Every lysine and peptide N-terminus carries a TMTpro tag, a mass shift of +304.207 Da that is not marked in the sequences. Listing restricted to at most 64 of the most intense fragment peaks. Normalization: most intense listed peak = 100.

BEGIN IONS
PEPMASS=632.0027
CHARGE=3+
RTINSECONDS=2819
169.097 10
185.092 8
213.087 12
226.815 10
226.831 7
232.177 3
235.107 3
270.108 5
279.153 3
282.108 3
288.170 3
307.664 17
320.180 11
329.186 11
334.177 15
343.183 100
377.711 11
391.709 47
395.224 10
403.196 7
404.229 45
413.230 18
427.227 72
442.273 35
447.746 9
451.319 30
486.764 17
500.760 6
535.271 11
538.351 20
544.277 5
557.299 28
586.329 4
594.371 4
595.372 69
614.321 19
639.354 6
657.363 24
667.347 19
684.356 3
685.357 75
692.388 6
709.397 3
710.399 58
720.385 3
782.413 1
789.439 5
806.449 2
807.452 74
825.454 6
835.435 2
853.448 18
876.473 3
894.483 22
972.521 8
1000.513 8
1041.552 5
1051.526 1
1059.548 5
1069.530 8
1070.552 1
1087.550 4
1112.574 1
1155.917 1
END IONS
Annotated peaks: 451.319 -> y1, 538.351 -> y2, 595.372 -> y3, 710.399 -> y4, 807.452 -> y5, 404.229 -> y5++, 894.483 -> y6, 447.746 -> y6++, 1041.552 -> y7, 442.273 -> b1, 557.299 -> b2, 279.153 -> b2++, 614.321 -> b3, 307.664 -> b3++, 685.357 -> b4, 343.183 -> b4++, 782.413 -> b5, 391.709 -> b5++, 853.448 -> b6, 427.227 -> b6++, 1000.513 -> b7, 500.760 -> b7++, 1087.550 -> b8, 544.277 -> b8++, 692.388 -> y4-H2O, 789.439 -> y5-H2O, 395.224 -> y5-H2O++, 876.473 -> y6-H2O, 667.347 -> b4-H2O, 334.177 -> b4-H2O++, 835.435 -> b6-H2O, 1069.530 -> b8-H2O, 535.271 -> b8-H2O++, 586.329 -> a3, 657.363 -> a4, 825.454 -> a6, 972.521 -> a7, 1059.548 -> a8, 169.097 -> internal-AP, 185.092 -> internal-SP, 213.087 -> internal-PD, 235.107 -> internal-FS, 270.108 -> internal-PDG, 403.196 -> internal-PAFS
Proposed peptide: HN(+0.98)GAPAFSPDGSK
Estimated confidence: firm, 99%
Alternatives: nothing close
Modified residues: deamidation on N2
Mass error: -0.8 ppm
Matched intensity: 89%
Cleavages seen: 12 of 12
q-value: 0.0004
Order taken from the database: none

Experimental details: The protein sample was treated with trypsin for digestion. Data were collected on Orbitrap Fusion Lumos.